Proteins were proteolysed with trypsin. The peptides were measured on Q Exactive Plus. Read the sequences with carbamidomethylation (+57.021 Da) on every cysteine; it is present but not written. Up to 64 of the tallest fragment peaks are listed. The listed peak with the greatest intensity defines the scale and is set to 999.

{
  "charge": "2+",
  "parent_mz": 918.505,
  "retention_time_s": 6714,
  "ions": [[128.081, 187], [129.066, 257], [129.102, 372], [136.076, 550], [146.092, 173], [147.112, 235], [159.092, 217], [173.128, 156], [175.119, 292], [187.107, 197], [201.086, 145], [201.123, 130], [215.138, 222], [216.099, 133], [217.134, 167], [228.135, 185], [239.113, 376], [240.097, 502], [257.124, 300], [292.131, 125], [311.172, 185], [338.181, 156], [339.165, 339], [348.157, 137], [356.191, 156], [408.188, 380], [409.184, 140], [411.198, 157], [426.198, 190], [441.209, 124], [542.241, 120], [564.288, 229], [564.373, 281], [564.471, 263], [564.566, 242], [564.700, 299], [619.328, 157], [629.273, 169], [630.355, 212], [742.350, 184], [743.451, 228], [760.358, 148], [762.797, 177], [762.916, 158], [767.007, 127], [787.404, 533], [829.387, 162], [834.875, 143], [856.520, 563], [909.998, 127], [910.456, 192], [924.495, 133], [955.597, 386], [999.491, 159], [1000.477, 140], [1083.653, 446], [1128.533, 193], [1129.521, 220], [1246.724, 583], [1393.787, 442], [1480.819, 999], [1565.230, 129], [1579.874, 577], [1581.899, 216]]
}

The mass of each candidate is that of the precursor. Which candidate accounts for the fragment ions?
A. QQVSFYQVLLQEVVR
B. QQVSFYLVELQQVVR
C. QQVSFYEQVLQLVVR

A; QQVSFYQVLLQEVVR. Counting the matched b and y ions gives 12 for A, 8 for B and 8 for C.

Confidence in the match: 0.99
Ions assigned: immonium Y 136.08, y1+ 175.12, VS internal 187.11, QV internal 228.14, b2-H2O+ 239.11, b2-NH3+ 240.10, b2+ 257.12, YQ internal 292.13, b3-H2O+ 338.18, b3-NH3+ 339.17, b3+ 356.19, b4-NH3+ 426.20, y5+ 630.36, y6+ 743.45, y7+ 856.52, prec-NH3++ 910.00, y8+ 955.60, y9+ 1083.65, y10+ 1246.72, y11+ 1393.79, y12+ 1480.82, y13+ 1579.87